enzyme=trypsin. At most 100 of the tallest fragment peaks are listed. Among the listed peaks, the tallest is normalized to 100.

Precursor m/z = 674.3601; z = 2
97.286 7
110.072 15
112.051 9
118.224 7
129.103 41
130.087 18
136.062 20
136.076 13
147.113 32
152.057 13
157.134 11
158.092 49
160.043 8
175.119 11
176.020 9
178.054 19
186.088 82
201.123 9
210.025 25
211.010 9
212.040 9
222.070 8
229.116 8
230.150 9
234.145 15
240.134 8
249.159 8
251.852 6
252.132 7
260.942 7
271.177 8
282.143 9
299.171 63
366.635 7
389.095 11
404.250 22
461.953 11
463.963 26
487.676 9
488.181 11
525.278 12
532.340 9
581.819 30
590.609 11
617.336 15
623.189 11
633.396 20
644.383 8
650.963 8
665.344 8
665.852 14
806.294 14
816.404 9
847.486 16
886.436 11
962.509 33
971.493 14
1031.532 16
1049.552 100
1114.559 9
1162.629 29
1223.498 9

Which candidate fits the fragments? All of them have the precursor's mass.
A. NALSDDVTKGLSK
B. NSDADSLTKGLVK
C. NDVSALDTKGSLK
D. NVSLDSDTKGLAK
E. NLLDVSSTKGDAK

NALSDDVTKGLSK (A). Per candidate, the matched b and y ions number 15 for A, 2 for B, 5 for C, 2 for D and 2 for E.

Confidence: 0.99
Assignments: y10 1049.552, b2 186.088, b3 299.171, a2 158.092, y1-H2O 129.103, y9 962.509, y1 147.113, y11^2 581.819, y11 1162.629, y4 404.250, y6 633.396, y1-NH3 130.087, y8 847.486, y10-H2O 1031.532, y2 234.145, y12^2 617.336, precursor-NH3^2 665.852, y10^2 525.278, y5 532.340, internal LS 201.123, internal TK 230.150, b3-NH3 282.143, b11 1114.559, precursor-H2O^2 665.344, a3 271.177